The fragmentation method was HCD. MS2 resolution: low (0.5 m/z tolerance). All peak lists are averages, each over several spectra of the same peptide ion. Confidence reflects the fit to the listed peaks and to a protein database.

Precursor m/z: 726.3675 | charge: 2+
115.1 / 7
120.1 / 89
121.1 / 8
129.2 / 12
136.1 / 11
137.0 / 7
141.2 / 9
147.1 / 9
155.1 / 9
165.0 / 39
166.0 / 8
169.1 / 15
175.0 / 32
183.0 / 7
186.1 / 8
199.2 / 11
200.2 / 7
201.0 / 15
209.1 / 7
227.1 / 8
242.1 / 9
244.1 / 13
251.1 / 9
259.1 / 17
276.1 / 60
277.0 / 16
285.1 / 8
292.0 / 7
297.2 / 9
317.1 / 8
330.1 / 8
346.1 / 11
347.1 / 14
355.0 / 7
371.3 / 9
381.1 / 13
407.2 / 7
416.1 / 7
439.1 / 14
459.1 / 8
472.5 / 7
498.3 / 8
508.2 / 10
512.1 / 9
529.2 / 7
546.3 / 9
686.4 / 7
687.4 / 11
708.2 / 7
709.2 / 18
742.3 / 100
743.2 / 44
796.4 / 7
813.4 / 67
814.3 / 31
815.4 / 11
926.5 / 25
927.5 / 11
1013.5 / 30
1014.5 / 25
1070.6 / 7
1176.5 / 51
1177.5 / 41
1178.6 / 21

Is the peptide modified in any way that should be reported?
No modification to report.

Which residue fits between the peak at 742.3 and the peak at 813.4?
Spacing 71.1 -> alanine (A), residue mass 71.0.

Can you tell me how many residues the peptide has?
Length: 14 residues.

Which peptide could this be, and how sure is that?
- FQYSIAPGGLAGDR, probability 99%

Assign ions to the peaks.
imm. Y	136.1
y_1	175.0
b_2-17	259.1
b_2	276.1
y_3-17	330.1
y_3	347.1
y_9^2	407.2
b_3	439.1
b_4-18	508.2
y_8	742.3
y_8 M+1	743.2
y_9-17	796.4
y_9	813.4
y_9 M+1	814.3
y_10	926.5
y_10 M+1	927.5
y_11	1013.5
y_12	1176.5
y_12 M+1	1177.5

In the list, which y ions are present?
y1, y3, y8, y9, y10, y11 and y12.

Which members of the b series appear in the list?
b2 and b3.